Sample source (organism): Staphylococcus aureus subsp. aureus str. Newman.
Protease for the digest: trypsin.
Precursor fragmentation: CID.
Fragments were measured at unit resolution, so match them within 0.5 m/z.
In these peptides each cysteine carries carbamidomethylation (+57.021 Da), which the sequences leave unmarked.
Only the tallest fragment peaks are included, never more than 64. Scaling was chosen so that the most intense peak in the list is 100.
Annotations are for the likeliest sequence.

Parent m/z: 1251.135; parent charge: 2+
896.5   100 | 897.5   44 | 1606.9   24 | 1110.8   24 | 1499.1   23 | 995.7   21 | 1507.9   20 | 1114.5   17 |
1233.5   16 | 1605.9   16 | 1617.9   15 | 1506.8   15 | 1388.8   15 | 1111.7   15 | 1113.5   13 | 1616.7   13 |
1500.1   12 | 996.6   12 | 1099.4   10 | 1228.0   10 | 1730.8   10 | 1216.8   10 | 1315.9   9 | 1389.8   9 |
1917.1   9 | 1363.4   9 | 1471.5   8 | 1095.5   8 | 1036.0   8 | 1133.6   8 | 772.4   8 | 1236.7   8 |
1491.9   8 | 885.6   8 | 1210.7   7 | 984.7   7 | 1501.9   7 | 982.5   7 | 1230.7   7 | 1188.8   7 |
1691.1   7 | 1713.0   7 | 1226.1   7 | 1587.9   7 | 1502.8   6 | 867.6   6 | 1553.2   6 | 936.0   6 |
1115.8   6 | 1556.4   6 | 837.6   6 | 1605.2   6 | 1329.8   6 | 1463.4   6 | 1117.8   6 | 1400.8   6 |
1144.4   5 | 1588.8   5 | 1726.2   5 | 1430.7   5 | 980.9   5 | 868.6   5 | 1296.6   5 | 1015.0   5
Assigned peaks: 896.5 y8 | 995.7 y9 | 1110.8 y10 | 1388.8 y12 | 1501.9 y13 | 1616.7 y14 | 772.4 b7 | 885.6 b8 | 1113.5 b10 | 1506.8 b13 | 1605.9 b14 | 1713.0 y15-NH3 | 867.6 b8-H2O | 982.5 b9-H2O | 1095.5 b10-H2O | 1587.9 b14-H2O | 897.5 y8 iso1 | 996.6 y9 iso1 | 1111.7 y10 iso1 | 1389.8 y12 iso1 | 1502.8 y13 iso1 | 1588.8 b14-H2O iso1 | 1617.9 y14 iso1
Interpretation: SIIEESLIDIMFDVPSNENVTK(+8) [0.90]
Formula: C103[13C]6H177N23[15N]2O39S
Calculated mass: 2500.2498 Da
Bonds covered: 7 of 21
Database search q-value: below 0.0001
Organism: Staphylococcus aureus
Neutral mass: 2500.255 Da
Order not fixed by the main ion series: S1-L7, M11-F12, P15-K22